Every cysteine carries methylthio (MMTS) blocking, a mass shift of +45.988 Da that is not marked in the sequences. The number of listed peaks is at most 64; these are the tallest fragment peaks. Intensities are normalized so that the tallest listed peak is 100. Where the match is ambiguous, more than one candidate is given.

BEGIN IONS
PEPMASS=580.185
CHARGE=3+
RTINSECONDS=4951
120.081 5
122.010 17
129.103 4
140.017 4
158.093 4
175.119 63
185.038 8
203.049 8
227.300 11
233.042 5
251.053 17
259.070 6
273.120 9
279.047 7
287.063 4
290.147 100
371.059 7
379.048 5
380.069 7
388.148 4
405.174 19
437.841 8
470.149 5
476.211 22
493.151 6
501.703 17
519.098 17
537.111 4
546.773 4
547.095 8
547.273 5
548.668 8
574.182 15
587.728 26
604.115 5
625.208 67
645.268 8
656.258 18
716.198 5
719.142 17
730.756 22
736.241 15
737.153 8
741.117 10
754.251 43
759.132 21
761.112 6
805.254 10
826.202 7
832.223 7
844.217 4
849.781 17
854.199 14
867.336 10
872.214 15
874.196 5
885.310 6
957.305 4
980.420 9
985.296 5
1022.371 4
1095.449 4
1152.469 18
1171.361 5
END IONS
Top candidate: ECCHGDLLECADDR + a sodium ion in place of a proton (+21.982 Da) (site open) [fairly confident, 90%]
Neutral mass: 1737.533 Da
Interpreted peaks: y1-NH3 at 158.093 | y1 at 175.119 | a2 at 251.053 | CH-CO internal at 259.070 | y2-NH3 at 273.120 | b2 at 279.047 | CH internal at 287.063 | y2 at 290.147 | b6^2+ at 380.069 | y3-NH3 at 388.148 | y3 at 405.174 | y11^3+ at 437.841 | y4 at 476.211 | b8^2+ at 493.151 | b4-H2O at 547.095 | b9-H2O^2+ at 548.668 | prec-H2O^3+ at 574.182 | y10^2+ at 587.728 | b5-H2O at 604.115 | y5 at 625.208 | y11^2+ at 656.258 | b12-H2O^2+ at 716.198 | y12^2+ at 730.756 | y6-H2O at 736.241 | b6-H2O at 741.117 | y6 at 754.251 | b6 at 759.132 | y13^2+ at 805.254 | y7 at 867.336 | b7 at 872.214 | a8 at 957.305 | y8 at 980.420 | b8 at 985.296

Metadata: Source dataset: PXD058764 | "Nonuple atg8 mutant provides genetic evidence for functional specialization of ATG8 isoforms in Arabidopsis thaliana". The sample derives from Arabidopsis thaliana. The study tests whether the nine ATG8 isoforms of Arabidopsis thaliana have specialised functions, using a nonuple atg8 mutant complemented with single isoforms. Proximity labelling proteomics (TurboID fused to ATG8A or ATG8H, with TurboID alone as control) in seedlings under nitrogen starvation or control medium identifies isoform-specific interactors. Experimental condition: strain: Col-0; material: seedlings, 7-day-old; extract: streptavidin pull-down of biotinylated proteins, on-bead trypsin digest. Enzyme used for proteolysis: trypsin. Instrument: Orbitrap Exploris 480 (fragmentation by HCD).